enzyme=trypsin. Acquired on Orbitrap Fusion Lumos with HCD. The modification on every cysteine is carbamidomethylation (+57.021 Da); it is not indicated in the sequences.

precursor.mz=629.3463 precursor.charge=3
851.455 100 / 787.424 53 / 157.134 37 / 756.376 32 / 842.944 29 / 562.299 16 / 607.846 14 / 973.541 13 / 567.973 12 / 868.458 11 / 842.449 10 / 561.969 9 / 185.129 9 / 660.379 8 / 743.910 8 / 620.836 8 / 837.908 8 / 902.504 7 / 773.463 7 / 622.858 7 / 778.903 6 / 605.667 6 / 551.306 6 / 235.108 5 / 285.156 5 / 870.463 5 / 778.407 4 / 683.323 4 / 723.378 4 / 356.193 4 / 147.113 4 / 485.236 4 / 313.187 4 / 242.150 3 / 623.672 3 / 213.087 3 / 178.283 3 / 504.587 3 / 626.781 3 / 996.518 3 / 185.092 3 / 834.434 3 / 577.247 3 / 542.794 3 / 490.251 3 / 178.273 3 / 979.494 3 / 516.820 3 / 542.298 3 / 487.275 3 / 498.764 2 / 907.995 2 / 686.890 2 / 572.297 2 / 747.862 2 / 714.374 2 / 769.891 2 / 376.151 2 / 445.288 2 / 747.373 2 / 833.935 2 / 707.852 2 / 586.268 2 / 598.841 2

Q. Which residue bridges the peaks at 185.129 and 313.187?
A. The two peaks differ by 128.058; this matches glutamine (Q), residue mass 128.059.

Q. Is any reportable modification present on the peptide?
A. Modifications to report: none.

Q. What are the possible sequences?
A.
#1 AIQSNQPDRALRFLEK	99%

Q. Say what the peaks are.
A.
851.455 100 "y14(2+)" / 787.424 53 "y13(2+)" / 157.134 37 "a2" / 756.376 32 "?" / 842.944 29 "y14-17(2+)" / 562.299 16 "?" / 607.846 14 "?" / 973.541 13 "?" / 567.973 12 "y14(3+)" / 868.458 11 "?" / 842.449 10 "y14-18(2+)" / 561.969 9 "?" / 185.129 9 "b2" / 660.379 8 "?" / 743.910 8 "y12(2+)" / 620.836 8 "?" / 837.908 8 "?" / 902.504 7 "?" / 773.463 7 "?" / 622.858 7 "y10(2+)" / 778.903 6 "?" / 605.667 6 "y15(3+)" / 551.306 6 "?" / 235.108 5 "?" / 285.156 5 "?" / 870.463 5 "b15(2+)" / 778.407 4 "?" / 683.323 4 "?" / 723.378 4 "?" / 356.193 4 "?" / 147.113 4 "y1" / 485.236 4 "?" / 313.187 4 "b3" / 242.150 3 "int. IQ" / 623.672 3 "parent-17(3+)" / 213.087 3 "int. PD" / 178.283 3 "?" / 504.587 3 "?" / 626.781 3 "?" / 996.518 3 "?" / 185.092 3 "int. PD-28" / 834.434 3 "?" / 577.247 3 "?" / 542.794 3 "?" / 490.251 3 "?" / 178.273 3 "?" / 979.494 3 "?" / 516.820 3 "y8(2+)" / 542.298 3 "?" / 487.275 3 "?" / 498.764 2 "?" / 907.995 2 "y15(2+)" / 686.890 2 "y11(2+)" / 572.297 2 "?" / 747.862 2 "?" / 714.374 2 "?" / 769.891 2 "?" / 376.151 2 "?" / 445.288 2 "?" / 747.373 2 "?" / 833.935 2 "?" / 707.852 2 "?" / 586.268 2 "?" / 598.841 2 "?"